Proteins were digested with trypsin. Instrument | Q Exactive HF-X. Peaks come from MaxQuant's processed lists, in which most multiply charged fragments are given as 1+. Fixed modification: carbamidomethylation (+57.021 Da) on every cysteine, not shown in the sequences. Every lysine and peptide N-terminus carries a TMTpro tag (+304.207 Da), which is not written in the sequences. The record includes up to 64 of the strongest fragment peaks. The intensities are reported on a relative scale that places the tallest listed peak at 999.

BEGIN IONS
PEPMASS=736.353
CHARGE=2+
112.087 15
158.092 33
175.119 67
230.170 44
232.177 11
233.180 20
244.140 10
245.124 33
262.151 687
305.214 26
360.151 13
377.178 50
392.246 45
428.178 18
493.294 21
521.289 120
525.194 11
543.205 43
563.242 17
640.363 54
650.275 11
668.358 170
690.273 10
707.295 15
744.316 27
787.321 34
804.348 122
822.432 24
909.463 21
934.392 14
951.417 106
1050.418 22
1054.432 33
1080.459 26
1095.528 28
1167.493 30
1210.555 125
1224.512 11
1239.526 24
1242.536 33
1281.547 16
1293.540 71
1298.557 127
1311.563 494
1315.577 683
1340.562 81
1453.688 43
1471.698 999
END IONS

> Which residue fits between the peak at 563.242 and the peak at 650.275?
The two peaks differ by 87.033; this matches serine (S), residue mass 87.032.

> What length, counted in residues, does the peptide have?
A total of 11 residues.

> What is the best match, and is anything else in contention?
SEFPGSGEDSR, firm, 99%

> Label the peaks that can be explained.
112.087 (R-NH3 immonium), 158.092 (y1-NH3), 175.119 (y1), 244.140 (y2-H2O), 245.124 (y2-NH3), 262.151 (y2), 305.214 (tag ion), 360.151 (y3-NH3), 377.178 (y3), 392.246 (b1), 428.178 (internal PGSGE), 493.294 (a2), 521.289 (b2), 543.205 (internal PGSGED), 563.242 (y5), 640.363 (a3), 650.275 (y6), 668.358 (b3), 690.273 (y7-NH3), 707.295 (y7), 787.321 (y8-NH3), 804.348 (y8), 822.432 (b5), 909.463 (b6), 934.392 (y9-NH3), 951.417 (y9), 1080.459 (y10), 1095.528 (b8), 1210.555 (b9), 1471.698 (precursor)

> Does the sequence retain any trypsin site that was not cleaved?
Zero missed sites.

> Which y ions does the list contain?
y1, y2, y3, y5, y6, y7, y8, y9 and y10.

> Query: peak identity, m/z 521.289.
Ion: b2. m/z: 521.289. Corresponds to the first 2 residues (SE), charge 1+.